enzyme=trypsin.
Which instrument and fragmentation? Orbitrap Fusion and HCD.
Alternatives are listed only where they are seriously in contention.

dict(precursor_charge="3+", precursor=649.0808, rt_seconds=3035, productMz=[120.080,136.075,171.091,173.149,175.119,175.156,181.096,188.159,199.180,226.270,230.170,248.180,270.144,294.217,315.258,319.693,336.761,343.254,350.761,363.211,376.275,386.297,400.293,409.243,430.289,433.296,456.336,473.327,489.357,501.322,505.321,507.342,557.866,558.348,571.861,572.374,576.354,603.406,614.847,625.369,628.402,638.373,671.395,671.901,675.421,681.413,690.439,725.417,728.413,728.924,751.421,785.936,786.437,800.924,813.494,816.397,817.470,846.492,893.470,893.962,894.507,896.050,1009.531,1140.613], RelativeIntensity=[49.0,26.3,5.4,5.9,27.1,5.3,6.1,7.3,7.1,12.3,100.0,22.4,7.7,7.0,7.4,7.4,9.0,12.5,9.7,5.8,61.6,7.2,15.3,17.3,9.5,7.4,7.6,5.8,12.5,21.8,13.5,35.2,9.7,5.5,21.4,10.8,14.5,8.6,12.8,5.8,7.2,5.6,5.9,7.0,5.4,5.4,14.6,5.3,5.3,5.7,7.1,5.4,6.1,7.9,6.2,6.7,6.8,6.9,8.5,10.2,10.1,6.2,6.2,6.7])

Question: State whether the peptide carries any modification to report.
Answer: Yes. Modification(s): a TMT 6/10/11-plex tag on the N-terminus, a TMT 6/10/11-plex tag on K1 and a TMT 6/10/11-plex tag on K11.

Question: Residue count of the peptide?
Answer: 11 residues.

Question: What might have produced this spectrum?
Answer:
1) (+229.16)-K(+229.16)IVVDELSNLK(+229.16), very strong

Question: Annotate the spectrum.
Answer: 376.275 (y1), 489.357 (y2), 603.406 (y3), 690.439 (y4), 294.217 (b1^2), 350.761 (b2^2), 400.293 (b3^2), 507.342 (b5^2), 571.861 (b6^2), 628.402 (b7^2), 614.847 (y9-NH3^2), 671.395 (y10-NH3^2), 230.170 (cleaved tag), 671.901 (y10-NH3^2+i)

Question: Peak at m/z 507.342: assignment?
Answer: m/z 507.342 is identified as b5^2, representing the first 5 residues (KIVVD), charge 2+.

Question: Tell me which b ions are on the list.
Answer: b1, b2, b3, b5, b6 and b7.

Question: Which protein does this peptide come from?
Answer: ASNSD1 upstream open reading frame protein (ASDURF, L0R819), residues 35 to 45.

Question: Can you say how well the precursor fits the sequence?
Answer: The calculated m/z comes out at 649.0815, for an error of -1.1 ppm.